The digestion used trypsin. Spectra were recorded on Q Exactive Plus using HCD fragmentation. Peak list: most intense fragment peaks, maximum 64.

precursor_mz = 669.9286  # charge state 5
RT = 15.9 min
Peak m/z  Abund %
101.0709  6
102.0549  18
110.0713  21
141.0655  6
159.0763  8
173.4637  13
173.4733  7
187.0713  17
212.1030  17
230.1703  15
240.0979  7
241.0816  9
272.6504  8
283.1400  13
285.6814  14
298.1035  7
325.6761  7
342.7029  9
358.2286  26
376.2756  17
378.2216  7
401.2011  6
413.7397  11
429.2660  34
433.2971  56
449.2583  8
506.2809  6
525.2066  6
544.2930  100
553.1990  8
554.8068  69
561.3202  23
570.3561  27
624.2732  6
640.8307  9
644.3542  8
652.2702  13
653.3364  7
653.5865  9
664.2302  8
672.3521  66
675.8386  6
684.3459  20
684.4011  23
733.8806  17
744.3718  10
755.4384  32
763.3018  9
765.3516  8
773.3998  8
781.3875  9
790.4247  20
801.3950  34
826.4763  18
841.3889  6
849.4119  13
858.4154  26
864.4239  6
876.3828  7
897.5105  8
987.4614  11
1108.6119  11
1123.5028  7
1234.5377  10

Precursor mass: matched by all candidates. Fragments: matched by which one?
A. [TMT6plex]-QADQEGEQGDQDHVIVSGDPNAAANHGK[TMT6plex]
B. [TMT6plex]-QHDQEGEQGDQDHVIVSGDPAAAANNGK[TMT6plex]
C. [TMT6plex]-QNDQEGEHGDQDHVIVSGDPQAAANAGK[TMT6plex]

Choice A, [TMT6plex]-QADQEGEQGDQDHVIVSGDPNAAANHGK[TMT6plex]. Matches (b and y ions) = 27 for A, 3 for B and 3 for C.

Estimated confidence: 0.99
Interpreted peaks: 544.29 = b3, 554.81 = y9²⁺, 672.35 = b4, 433.30 = y2, 801.40 = b5, 429.27 = b2, 755.44 = y5, 570.36 = y3, 358.23 = b1, 858.42 = b6, 684.40 = y4, 110.07 = H immonium, 790.42 = y14²⁺, 684.35 = y12²⁺, 826.48 = y6, 102.05 = E immonium, 733.88 = y13²⁺, 187.07 = internal AD, 212.10 = internal PN, 376.28 = y1, 230.17 = intact tag, 285.68 = y3²⁺, 283.14 = internal PNA, 987.46 = b7, 413.74 = y6²⁺, 1108.61 = y9, 744.37 = y20³⁺, 342.70 = y4²⁺, 640.83 = y11²⁺, 644.35 = a4, 773.40 = a5, 449.26 = y7²⁺, 159.08 = internal AD-CO, 897.51 = y7, 378.22 = y5²⁺, 675.84 = y12-NH3²⁺, 506.28 = y8²⁺, 101.07 = Q immonium, 841.39 = b6-NH3